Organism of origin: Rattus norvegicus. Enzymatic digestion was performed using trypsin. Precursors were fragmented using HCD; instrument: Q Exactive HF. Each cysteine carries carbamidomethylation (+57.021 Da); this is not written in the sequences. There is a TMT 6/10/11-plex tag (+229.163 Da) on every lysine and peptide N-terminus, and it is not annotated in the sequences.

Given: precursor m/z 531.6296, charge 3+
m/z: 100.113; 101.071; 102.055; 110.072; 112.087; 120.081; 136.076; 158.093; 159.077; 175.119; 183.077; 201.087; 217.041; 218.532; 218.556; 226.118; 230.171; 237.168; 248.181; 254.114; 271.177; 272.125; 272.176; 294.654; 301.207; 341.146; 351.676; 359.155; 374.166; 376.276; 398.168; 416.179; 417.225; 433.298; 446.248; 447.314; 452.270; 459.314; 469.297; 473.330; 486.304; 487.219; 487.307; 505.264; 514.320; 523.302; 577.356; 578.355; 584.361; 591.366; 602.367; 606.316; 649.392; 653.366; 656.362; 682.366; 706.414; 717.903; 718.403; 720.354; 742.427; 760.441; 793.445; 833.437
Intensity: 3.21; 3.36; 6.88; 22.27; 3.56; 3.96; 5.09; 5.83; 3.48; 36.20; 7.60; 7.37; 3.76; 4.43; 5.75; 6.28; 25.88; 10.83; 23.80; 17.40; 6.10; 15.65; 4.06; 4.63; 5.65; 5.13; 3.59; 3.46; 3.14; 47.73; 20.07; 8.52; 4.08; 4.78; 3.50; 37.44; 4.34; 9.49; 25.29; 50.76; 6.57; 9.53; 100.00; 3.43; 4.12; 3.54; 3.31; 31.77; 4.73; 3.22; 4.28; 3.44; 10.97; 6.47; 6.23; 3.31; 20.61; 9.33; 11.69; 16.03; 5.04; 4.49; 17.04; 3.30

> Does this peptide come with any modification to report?
Yes, specifically oxidation on M1.

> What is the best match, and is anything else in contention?
M(+15.99)QTNLGTEPK (firm)

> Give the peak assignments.
473.33 -> y2; 376.28 -> y1; 230.17 -> cleaved tag; 720.35 -> b4; 237.17 -> y2 2+; 102.06 -> immonium E; 656.36 -> b4-CH4SO; 742.43 -> y5-H2O; 584.36 -> y3-H2O; 760.44 -> y5; 602.37 -> y3; 606.32 -> b3; 505.26 -> b2; 101.07 -> immonium Q; 833.44 -> b5